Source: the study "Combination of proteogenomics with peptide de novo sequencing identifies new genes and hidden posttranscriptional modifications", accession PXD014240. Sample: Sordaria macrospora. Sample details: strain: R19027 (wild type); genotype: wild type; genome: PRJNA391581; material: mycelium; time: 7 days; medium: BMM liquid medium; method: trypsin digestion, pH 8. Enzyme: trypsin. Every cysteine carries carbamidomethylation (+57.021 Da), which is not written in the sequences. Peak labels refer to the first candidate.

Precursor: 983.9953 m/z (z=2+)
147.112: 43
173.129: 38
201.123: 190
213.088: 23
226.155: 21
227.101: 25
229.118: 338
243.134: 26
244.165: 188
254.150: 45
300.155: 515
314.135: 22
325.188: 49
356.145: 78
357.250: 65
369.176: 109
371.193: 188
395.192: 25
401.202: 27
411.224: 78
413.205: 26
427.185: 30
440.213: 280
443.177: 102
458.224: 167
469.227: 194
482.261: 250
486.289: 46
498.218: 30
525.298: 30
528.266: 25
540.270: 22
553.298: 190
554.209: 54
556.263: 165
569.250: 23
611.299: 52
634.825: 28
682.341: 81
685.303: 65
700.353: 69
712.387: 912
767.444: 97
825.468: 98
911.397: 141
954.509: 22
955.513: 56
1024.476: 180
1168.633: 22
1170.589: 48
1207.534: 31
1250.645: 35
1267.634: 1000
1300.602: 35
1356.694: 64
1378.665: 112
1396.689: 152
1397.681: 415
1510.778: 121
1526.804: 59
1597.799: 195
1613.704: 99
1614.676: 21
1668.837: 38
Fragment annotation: y1 147.112, y2 244.165, y3 357.250, y4 486.289, y6 712.387, y7 825.468, y8 954.509, y10 1170.589, y11 1267.634, y12 1396.689, b2 229.118, b3 300.155, b4 371.193, b5 458.224, b7 700.353, y2-H2O 226.155, y12-H2O 1378.665, b5-H2O 440.213, b6-H2O 553.298, b7-H2O 682.341, a2 201.123, int(EP) 227.101, int(IE) 243.134, int(EPS) 314.135, int(PEE) 356.145, int(ASIE) 401.202, int(EPSE) 443.177, int(EEIP) 469.227, int(PSEEI) 556.263
Match: DLAASIEPSEEIPEELPK
Conf.: very strong, 99%
Elemental formula: C86H139N19O33 | Explained intensity: 67% | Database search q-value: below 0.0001 | Protein match: 1-phosphatidylinositol-3-phosphate 5-kinase (SMACR_04978, A0A8S8ZEN7) | Species: Sordaria macrospora | Precursor neutral mass: 1965.976 Da | Order not fixed by the main ion series: D1-L2, S9-E10, P13-E14